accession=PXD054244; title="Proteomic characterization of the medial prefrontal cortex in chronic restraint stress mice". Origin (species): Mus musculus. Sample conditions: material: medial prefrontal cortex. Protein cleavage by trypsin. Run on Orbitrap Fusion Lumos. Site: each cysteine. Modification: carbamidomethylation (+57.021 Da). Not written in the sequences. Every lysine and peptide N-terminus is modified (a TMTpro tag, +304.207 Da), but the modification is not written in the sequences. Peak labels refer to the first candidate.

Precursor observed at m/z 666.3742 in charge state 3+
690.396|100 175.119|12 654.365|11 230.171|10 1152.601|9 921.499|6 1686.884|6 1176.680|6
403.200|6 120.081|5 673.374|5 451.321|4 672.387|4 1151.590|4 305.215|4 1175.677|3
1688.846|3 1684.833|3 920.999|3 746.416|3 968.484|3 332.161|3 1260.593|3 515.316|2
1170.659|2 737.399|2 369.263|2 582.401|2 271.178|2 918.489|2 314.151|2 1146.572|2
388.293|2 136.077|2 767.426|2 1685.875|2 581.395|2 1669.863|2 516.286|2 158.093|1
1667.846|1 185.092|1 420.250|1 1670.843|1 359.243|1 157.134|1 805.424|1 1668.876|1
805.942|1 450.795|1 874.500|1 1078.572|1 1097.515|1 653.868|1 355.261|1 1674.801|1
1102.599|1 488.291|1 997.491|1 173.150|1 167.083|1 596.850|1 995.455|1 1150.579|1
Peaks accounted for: [(120.081, "imm(F)"), (136.077, "imm(Y)"), (158.093, "y(1)-NH3"), (167.083, "PS-H2O internal"), (175.119, "y(1)"), (185.092, "PS internal"), (271.178, "y(2)-NH3"), (305.215, "whole tag"), (314.151, "PSF-H2O internal"), (332.161, "PSF internal"), (359.243, "y(3)"), (369.263, "b(1)++"), (403.200, "PSFA internal"), (450.795, "b(2)++"), (515.316, "b(3)++"), (516.286, "PSFAI internal"), (596.850, "b(4)++"), (654.365, "b(5)++"), (672.387, "y(6)-H2O"), (673.374, "y(6)-NH3"), (690.396, "y(6)"), (737.399, "b(7)-H2O++"), (805.424, "y(7)"), (968.484, "y(8)"), (1175.677, "b(4)-NH3"), (1260.593, "y(10)")]
Sequence: KYEYDPSFAIR [near certain, 99%]
PTMs: only the fixed ones | Theoretical neutral mass: 1996.0915 Da | Backbone bonds with an ion: 7 of 10 | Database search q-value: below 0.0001 | Precursor neutral mass: 1996.101 Da